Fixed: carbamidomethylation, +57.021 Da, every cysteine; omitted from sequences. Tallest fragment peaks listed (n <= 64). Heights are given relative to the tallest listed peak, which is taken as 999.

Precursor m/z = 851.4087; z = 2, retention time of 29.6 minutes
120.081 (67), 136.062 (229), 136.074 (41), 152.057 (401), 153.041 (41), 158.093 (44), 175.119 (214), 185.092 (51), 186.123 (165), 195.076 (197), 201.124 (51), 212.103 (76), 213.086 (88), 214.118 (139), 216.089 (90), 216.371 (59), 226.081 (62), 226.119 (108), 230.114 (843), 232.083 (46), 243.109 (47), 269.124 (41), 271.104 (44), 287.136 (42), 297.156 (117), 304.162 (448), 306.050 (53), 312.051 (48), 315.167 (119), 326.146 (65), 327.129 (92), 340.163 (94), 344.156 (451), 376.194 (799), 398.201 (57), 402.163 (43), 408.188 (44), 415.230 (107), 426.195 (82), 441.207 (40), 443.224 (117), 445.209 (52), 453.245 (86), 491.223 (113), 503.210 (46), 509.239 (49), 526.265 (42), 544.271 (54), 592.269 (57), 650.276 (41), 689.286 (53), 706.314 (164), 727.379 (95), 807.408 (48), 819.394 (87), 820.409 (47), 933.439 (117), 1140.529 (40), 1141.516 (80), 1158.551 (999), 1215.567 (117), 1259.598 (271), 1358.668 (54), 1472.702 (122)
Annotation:
158.093 → y(1)-NH3
175.119 → y(1)
186.123 → internal-NV-CO
201.124 → internal-VT
212.103 → b(2)-H2O
213.086 → b(2)-NH3
214.118 → internal-NV
226.119 → internal-PQ
230.114 → b(2)
243.109 → internal-QN
297.156 → internal-NVT-H2O
315.167 → internal-NVT
326.146 → b(3)-H2O
327.129 → b(3)-NH3
340.163 → internal-PQN
344.156 → b(3)
376.194 → y(4)
415.230 → a(4)
426.195 → b(4)-NH3
441.207 → internal-TPQN
443.224 → b(4)
453.245 → internal-PQNI
491.223 → y(5)
526.265 → b(5)-H2O
544.271 → b(5)
592.269 → y(6)
689.286 → y(7)-NH3
706.314 → y(7)
819.394 → y(8)
933.439 → y(9)
1141.516 → y(11)-NH3
1158.551 → y(11)
1259.598 → y(12)
1358.668 → y(13)
1472.702 → y(14)
Assignment: TQNVTPQNINTDGSGR - firm
Modifications: none | Elemental formula: C67H112N24O28 | Calculated mass: 1700.8078 Da | Mass error: -2.9 ppm | Intensity explained: 70% | Backbone bonds with an ion: 11 of 15 | From protein: Lipoprotein (nlpD, B4F222) | Location: 95-110 | Species: Proteus mirabilis | Measured neutral mass: 1700.803 Da

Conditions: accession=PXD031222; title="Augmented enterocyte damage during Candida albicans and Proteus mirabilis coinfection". Species listed for the study: Candida albicans and Proteus mirabilis HI4320. Recorded for this sample: strain: HI4320; medium: KBM cell culture medium; treatment: none (unconditioned medium); time: 5 h. The peptides result from digestion with trypsin. For these measurements the instrument was Q Exactive HF.